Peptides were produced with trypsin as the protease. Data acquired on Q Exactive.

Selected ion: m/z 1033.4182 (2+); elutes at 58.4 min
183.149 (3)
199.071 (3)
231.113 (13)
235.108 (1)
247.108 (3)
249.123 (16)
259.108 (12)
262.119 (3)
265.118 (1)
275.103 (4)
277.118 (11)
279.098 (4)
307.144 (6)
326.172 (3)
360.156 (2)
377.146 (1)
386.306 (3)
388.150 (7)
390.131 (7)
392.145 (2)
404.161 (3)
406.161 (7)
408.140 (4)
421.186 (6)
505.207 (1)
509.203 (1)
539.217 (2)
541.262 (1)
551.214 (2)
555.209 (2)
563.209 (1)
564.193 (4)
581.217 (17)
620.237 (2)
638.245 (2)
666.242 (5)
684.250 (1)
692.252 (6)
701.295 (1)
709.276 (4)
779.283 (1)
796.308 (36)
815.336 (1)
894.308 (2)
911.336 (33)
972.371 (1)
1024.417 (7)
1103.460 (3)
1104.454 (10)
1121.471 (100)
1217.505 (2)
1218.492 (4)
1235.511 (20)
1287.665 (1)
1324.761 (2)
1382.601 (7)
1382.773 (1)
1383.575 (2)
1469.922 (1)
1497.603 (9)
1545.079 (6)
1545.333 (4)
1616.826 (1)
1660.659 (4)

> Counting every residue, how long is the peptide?
Residue count: 16.

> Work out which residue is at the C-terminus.
That is lysine (K).

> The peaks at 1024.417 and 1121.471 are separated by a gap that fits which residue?
The separation is 97.054, consistent with proline (P) at residue mass 97.053.

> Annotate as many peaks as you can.
307.144 [y(2)], 421.186 [y(3)], 581.217 [y(4)], 709.276 [y(5)], 796.308 [y(6)], 911.336 [y(7)], 1024.417 [y(8)], 1121.471 [y(9)], 1235.511 [y(10)], 1497.603 [y(12)], 1660.659 [y(13)], 277.118 [b(2)], 406.161 [b(3)], 684.250 [b(5)], 404.161 [y(3)-NH3], 563.209 [y(4)-H2O], 564.193 [y(4)-NH3], 692.252 [y(5)-NH3], 779.283 [y(6)-NH3], 894.308 [y(7)-NH3], 1103.460 [y(9)-H2O], 1104.454 [y(9)-NH3], 1217.505 [y(10)-H2O], 1218.492 [y(10)-NH3], 259.108 [b(2)-H2O], 388.150 [b(3)-H2O], 551.214 [b(4)-H2O], 666.242 [b(5)-H2O], 249.123 [a(2)], 262.119 [internal FN], 279.098 [internal YD], 326.172 [internal PID], 377.146 [internal DFN], 390.131 [internal EYD-H2O], 408.140 [internal EYD], 541.262 [internal PIDSQ], 555.209 [internal FEYD], 701.295 [internal PIDSQC(+57.02)]

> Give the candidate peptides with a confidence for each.
EFEYDFNPIDSQC(+57.02)NC(+57.02)K (confident, 99%)

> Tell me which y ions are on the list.
y2, y3, y4, y5, y6, y7, y8, y9, y10, y12 and y13.